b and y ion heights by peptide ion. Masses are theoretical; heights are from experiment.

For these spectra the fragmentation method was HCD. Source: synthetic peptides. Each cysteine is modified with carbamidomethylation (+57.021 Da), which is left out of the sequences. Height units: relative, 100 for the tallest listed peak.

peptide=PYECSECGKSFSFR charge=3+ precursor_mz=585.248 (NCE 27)
'175.119','4' <y1+>
'261.123','20' <b2+>
'322.187','1' <y2+>
'386.211','2' <y6++>
'390.166','8' <b3+>
'409.219','5' <y3+>
'414.722','2' <y7++>
'494.737','11' <y8++>
'550.197','3' <b4+>
'556.213','1' <b9++>
'556.288','7' <y4+>
'559.258','3' <y9++>
'599.729','1' <b10++>
'602.774','13' <y10++>
'637.229','1' <b5+>
'643.320','29' <y5+>
'682.790','44' <y11++>
'747.311','100' <y12++>
'766.271','3' <b6+>
'771.415','2' <y6+>
'828.436','9' <y7+>
'828.843','88' <y13++>
'926.302','1' <b7+>
'983.323','1' <b8+>
'988.467','6' <y8+>
'1111.418','1' <b9+>
'1117.510','2' <y9+>
'1204.542','4' <y10+>
'1364.572','2' <y11+>

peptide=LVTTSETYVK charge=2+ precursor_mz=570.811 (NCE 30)
'147.113','4' <y1+>
'213.160','33' <b2+>
'246.181','3' <y2+>
'314.207','3' <b3+>
'409.245','5' <y3+>
'464.735','2' <y8++>
'510.292','7' <y4+>
'639.335','3' <y5+>
'726.367','19' <y6+>
'827.415','18' <y7+>
'928.462','100' <y8+>
'1027.531','7' <y9+>

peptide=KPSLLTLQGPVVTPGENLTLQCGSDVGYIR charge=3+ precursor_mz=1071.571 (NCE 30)
'175.119','28' <y1+>
'226.155','14' <b2+>
'288.203','21' <y2+>
'426.271','8' <b4+>
'451.266','11' <y3+>
'508.288','51' <y4+>
'518.313','6' <b10++>
'539.355','19' <b5+>
'567.848','8' <b11++>
'607.356','50' <y5+>
'617.382','6' <b12++>
'634.309','6' <y11++>
'640.403','18' <b6+>
'667.906','16' <b13++>
'722.383','16' <y6+>
'753.487','25' <b7+>
'809.415','18' <y7+>
'866.437','71' <y8+>
'881.545','43' <b8+>
'923.028','8' <b18++>
'938.567','34' <b9+>
'939.954','50' <y17++>
'990.478','17' <y18++>
'1026.467','100' <y9+>
'1040.012','14' <y19++>
'1134.688','33' <b11+>
'1154.526','75' <y10+>
'1233.757','54' <b12+>
'1267.610','49' <y11+>
'1334.804','81' <b13+>
'1368.658','68' <y12+>
'1481.742','14' <y13+>
'1878.901','13' <y17+>

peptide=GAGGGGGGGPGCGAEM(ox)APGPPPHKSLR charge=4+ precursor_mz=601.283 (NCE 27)
'129.066','4' <b2+>
'175.119','1' <y1+>
'186.087','2' <b3+>
'243.109','3' <b4+>
'300.130','3' <b5+>
'357.152','3' <b6+>
'362.545','19' <y10+++>
'386.224','1' <y11+++>
'414.173','1' <b7+>
'417.751','1' <y7++>
'435.236','3' <y12+++>
'466.277','13' <y8++>
'471.195','2' <b8+>
'478.250','3' <y13+++>
'494.788','8' <y9++>
'501.929','1' <y14+++>
'503.330','1' <y4+>
'520.937','2' <y15+++>
'528.216','4' <b9+>
'543.314','100' <y10++>
'574.280','5' <y16+++>
'578.833','19' <y11++>
'593.287','2' <y17+++>
'625.269','1' <b10+>
'625.638','10' <y18+++>
'644.645','3' <y19+++>
'652.351','21' <y12++>
'663.652','2' <y20+++>
'682.290','4' <b11+>
'682.660','2' <y21+++>
'701.667','2' <y22+++>
'716.872','19' <y13++>
'720.674','3' <y23+++>
'737.442','1' <y6+>
'739.681','2' <y24+++>
'752.390','5' <y14++>
'758.688','3' <y25+++>
'780.901','16' <y15++>
'834.494','2' <y7+>
'842.321','5' <b12+>
'860.917','2' <y16++>
'889.427','3' <y17++>
'899.342','6' <b13+>
'937.954','1' <y18++>
'966.464','1' <y19++>
'970.380','5' <b14+>
'1085.621','2' <y10+>
'1099.422','5' <b15+>
'1317.495','1' <b17+>

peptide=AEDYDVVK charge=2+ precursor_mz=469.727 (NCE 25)
'147.113','9' <y1+>
'201.087','61' <b2+>
'246.181','10' <y2+>
'312.174','1' <y5++>
'316.114','8' <b3+>
'345.250','5' <y3+>
'369.687','1' <y6++>
'434.208','2' <y7++>
'460.277','7' <y4+>
'479.177','1' <b4+>
'594.204','1' <b5+>
'623.340','15' <y5+>
'693.273','1' <b6+>
'738.367','100' <y6+>
'792.341','1' <b7+>
'867.409','12' <y7+>

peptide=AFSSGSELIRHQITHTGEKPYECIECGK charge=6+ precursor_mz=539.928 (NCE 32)
'147.113','41' <y1+>
'204.134','59' <y2+>
'219.113','94' <b2+>
'247.107','4' <y4++>
'306.145','11' <b3+>
'364.165','100' <y3+>
'383.665','4' <y6++>
'493.208','77' <y4+>
'569.920','23' <y14+++>
'578.244','47' <y9++>
'593.304','8' <b11++>
'603.603','12' <y15+++>
'606.292','39' <y5+>
'735.324','11' <y12++>
'766.322','43' <y6+>
'785.847','36' <y13++>
'819.398','20' <y20+++>
'854.377','18' <y14++>
'895.365','27' <y7+>
'904.901','19' <y15++>
'961.443','10' <y16++>
'1058.428','13' <y8+>
'1155.481','32' <y9+>

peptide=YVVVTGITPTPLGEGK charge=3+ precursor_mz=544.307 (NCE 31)
'147.113','14' <y1+>
'204.134','38' <y2+>
'263.139','100' <b2+>
'300.671','4' <y6++>
'333.177','5' <y3+>
'362.207','13' <b3+>
'390.198','20' <y4+>
'399.721','3' <y8++>
'503.282','4' <y5+>
'535.298','3' <y11++>
'600.335','64' <y6+>
'701.383','19' <y7+>
'798.436','11' <y8+>
'899.483','6' <y9+>
'1170.636','4' <y12+>

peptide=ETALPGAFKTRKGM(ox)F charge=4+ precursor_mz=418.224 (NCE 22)
'166.086','2' <y1+>
'231.098','1' <b2+>
'302.135','1' <b3+>
'344.188','1' <y8+++>
'367.867','1' <y9+++>
'386.874','1' <y10+++>
'415.219','1' <b4+>
'419.225','100' <y11+++>
'442.245','1' <y7++>
'456.920','10' <y12+++>
'458.250','1' <b9++>
'480.599','4' <y13+++>
'514.282','1' <y14+++>
'515.779','1' <y8++>
'551.297','1' <y9++>
'579.808','6' <y10++>
'628.334','19' <y11++>
'684.876','1' <y12++>

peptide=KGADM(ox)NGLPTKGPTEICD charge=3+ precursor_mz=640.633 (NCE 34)
'134.045','31' <y1+>
'257.161','2' <b3+>
'260.115','3' <b5++>
'294.075','100' <y2+>
'317.137','21' <b6++>
'345.647','38' <b7++>
'372.188','12' <b4+>
'407.159','6' <y3+>
'519.223','9' <b5+>
'559.263','12' <y10++>
'565.287','4' <b11++>
'633.266','4' <b6+>
'690.288','36' <b7+>
'701.338','2' <y13++>
'757.369','13' <b15++>
'803.372','50' <b8+>
'813.911','3' <b16++>
'900.424','3' <b9+>
'1020.467','3' <y9+>
'1117.519','18' <y10+>

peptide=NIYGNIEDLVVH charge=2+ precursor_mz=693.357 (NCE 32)
'156.077','80' <y1+>
'228.134','100' <b2+>
'255.145','56' <y2+>
'354.214','23' <y3+>
'391.198','22' <b3+>
'448.219','12' <b4+>
'467.298','17' <y4+>
'579.793','4' <y10++>
'582.325','22' <y5+>
'711.367','50' <y6+>
'824.451','21' <y7+>
'938.494','14' <y8+>
'995.516','60' <y9+>
'1158.579','77' <y10+>

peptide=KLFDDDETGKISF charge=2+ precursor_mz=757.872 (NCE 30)
'166.086','23' <y1+>
'242.186','31' <b2+>
'253.118','59' <y2+>
'366.202','12' <y3+>
'389.255','20' <b3+>
'494.297','9' <y4+>
'504.282','25' <b4+>
'551.319','14' <y5+>
'575.275','13' <b10++>
'619.309','22' <b5+>
'631.817','99' <b11++>
'652.366','16' <y6+>
'675.333','61' <b12++>
'734.336','21' <b6+>
'781.409','6' <y7+>
'863.378','27' <b7+>
'896.436','9' <y8+>
'964.426','46' <b8+>
'1011.463','9' <y9+>
'1021.447','100' <b9+>
'1126.490','16' <y10+>
'1149.542','57' <b10+>
'1262.626','10' <b11+>
'1273.558','33' <y11+>
'1386.642','11' <y12+>

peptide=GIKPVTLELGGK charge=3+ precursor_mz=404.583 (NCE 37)
'131.081','1' <y3++>
'147.113','31' <y1+>
'171.113','10' <b2+>
'187.624','2' <y4++>
'204.134','40' <y2+>
'261.156','100' <y3+>
'298.692','1' <b6++>
'299.208','2' <b3+>
'308.687','1' <y6++>
'374.240','52' <y4+>
'396.261','7' <b4+>
'457.271','1' <y9++>
'495.329','12' <b5+>
'503.282','25' <y5+>
'596.377','9' <b6+>
'616.366','9' <y6+>
'709.461','2' <b7+>
'717.414','3' <y7+>
'816.483','1' <y8+>
'838.503','1' <b8+>
'913.535','1' <y9+>

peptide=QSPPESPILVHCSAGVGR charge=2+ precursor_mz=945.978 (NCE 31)
'175.119','3' <y1+>
'216.098','2' <b2+>
'232.140','1' <y2+>
'313.151','1' <b3+>
'546.299','3' <y6+>
'593.317','2' <b11++>
'633.343','6' <y12++>
'676.859','5' <y13++>
'706.330','6' <y7+>
'789.906','9' <y15++>
'838.433','100' <y16++>
'843.389','17' <y8+>
'881.949','3' <y17++>
'942.457','10' <y9+>
'1055.542','8' <y10+>
'1265.678','17' <y12+>
'1352.710','6' <y13+>
'1578.806','4' <y15+>